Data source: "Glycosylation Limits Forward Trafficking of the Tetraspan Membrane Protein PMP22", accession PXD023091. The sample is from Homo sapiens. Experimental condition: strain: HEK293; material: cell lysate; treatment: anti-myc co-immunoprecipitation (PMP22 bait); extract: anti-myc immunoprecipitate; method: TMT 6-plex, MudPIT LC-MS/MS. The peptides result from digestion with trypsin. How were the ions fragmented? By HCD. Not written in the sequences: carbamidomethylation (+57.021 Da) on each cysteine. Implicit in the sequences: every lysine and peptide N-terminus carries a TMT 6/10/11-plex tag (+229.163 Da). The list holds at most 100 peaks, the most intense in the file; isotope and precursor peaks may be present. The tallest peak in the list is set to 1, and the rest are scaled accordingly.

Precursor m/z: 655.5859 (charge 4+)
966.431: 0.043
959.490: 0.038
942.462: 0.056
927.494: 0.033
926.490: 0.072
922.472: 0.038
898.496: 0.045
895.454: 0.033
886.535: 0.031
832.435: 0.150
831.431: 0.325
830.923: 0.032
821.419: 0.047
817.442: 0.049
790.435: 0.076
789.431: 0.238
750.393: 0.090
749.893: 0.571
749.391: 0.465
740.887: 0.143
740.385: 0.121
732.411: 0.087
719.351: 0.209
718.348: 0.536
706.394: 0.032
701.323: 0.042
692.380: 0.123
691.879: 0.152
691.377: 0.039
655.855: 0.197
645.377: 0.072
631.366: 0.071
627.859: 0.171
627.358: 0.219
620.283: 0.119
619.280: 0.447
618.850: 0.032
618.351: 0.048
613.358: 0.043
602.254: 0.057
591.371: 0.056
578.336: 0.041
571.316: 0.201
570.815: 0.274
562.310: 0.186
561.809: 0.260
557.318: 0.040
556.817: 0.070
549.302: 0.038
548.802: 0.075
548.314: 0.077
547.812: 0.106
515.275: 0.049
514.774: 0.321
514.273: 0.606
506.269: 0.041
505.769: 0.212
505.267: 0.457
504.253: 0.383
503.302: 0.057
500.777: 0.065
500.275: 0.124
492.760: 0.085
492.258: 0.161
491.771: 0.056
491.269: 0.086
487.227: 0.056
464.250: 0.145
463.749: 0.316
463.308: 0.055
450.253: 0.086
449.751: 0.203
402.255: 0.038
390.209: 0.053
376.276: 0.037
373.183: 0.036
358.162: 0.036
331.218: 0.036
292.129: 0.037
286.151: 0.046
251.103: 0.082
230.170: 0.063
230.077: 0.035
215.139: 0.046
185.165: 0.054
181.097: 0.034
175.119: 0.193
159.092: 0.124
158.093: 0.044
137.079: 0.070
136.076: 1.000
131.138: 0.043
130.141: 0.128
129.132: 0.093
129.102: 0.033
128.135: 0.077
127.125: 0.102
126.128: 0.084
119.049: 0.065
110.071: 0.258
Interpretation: TATQTGHTLLEDYQIVDNSQR [high, 99%]
Modifications: only the fixed ones
Precursor mass error: +0.2 ppm
Fragment assignments: y1 175.119 | y3 390.209 | y4 504.253 | y5 619.280 | y6 718.348 | y7 831.431 | y8 959.490 | b1 331.218 | b2 402.255 | b3 503.302 | b4 631.366 | b5 732.411 | b6 789.431 | b7 926.490 | b7²⁺ 463.749 | b8²⁺ 514.273 | b9²⁺ 570.815 | b10²⁺ 627.358 | b11²⁺ 691.879 | b12²⁺ 749.391 | b13²⁺ 830.923 | y1-NH3 158.093 | y2-NH3 286.151 | y3-NH3 373.183 | y4-NH3 487.227 | y5-NH3 602.254 | y6-NH3 701.323 | y8-NH3 942.462 | b8-H2O²⁺ 505.267 | b9-H2O²⁺ 561.809 | b10-H2O²⁺ 618.351 | b12-H2O²⁺ 740.385 | a7 898.496 | int(TL) 215.139 | int(DN) 230.077 | int(YQ) 292.129 | int(LED) 358.162 | imm H 110.071 | imm Y 136.076 | tag ion 230.170 | reporter ion 126.128 | reporter ion 127.125 | reporter ion 128.135 | reporter ion 129.132 | reporter ion 130.141 | reporter ion 131.138 | imm Y 13C 137.079 | b7²⁺ 13C 464.250 | b8-H2O²⁺ 13C 505.769 | b8-H2O²⁺ 13C2 506.269 | b8²⁺ 13C 514.774 | b8²⁺ 13C2 515.275 | b9-H2O²⁺ 13C 562.310 | b9²⁺ 13C 571.316 | b10-H2O²⁺ 13C 618.850 | y5 13C 620.283 | b10²⁺ 13C 627.859 | b11²⁺ 13C 692.380 | y6 13C 719.351 | b12-H2O²⁺ 13C 740.887 | b12²⁺ 13C 749.893 | b12²⁺ 13C2 750.393 | b6 13C 790.435 | y7 13C 832.435 | b7 13C 927.494